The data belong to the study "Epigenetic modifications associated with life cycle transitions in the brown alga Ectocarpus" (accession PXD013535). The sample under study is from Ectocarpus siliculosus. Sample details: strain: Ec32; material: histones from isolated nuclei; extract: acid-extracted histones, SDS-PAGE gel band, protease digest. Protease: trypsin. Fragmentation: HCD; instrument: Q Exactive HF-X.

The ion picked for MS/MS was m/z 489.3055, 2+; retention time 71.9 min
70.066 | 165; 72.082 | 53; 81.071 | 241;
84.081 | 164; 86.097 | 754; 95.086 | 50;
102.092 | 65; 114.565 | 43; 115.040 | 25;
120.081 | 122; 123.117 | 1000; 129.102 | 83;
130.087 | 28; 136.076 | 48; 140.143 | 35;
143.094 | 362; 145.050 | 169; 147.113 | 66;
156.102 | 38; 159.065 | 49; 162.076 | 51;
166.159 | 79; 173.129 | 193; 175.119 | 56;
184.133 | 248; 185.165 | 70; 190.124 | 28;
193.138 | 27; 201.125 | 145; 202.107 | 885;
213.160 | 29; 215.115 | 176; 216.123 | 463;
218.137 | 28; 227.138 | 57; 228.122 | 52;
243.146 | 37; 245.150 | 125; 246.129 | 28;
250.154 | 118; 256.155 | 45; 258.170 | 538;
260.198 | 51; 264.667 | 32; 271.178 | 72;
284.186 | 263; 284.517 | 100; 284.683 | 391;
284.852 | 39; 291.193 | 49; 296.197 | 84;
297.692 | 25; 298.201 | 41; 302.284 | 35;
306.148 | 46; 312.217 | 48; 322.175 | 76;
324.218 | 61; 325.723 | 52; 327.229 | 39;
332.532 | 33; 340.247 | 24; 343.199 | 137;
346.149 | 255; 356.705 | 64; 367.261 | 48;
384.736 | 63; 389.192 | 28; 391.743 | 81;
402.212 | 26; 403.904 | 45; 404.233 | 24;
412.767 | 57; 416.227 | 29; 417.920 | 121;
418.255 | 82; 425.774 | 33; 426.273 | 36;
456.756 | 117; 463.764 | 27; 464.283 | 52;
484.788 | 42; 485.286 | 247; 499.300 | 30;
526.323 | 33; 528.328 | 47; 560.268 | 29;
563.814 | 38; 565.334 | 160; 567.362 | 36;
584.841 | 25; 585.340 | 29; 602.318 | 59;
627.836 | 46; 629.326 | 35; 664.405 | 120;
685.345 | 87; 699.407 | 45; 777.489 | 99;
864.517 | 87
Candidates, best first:
1. LSLVTGFLK [very high]
Modifications: none
Formula: C47H80N10O12
Error: +0.7 ppm
Bonds covered: 7 of 8
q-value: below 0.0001
Species: Ectocarpus siliculosus
Neutral mass: 976.596 Da
Peaks accounted for: 86.10 is L/I immonium, 173.13 is a2, 84.08 is K-NH3 immonium, 565.33 is y5, 201.13 is b2, 120.08 is F immonium, 664.41 is y6, 777.49 is y7, 864.52 is y8, 296.20 is b3-H2O, 129.10 is y1-H2O, 147.11 is y1, 72.08 is V immonium, 464.28 is y4, 260.20 is y2, 130.09 is y1-NH3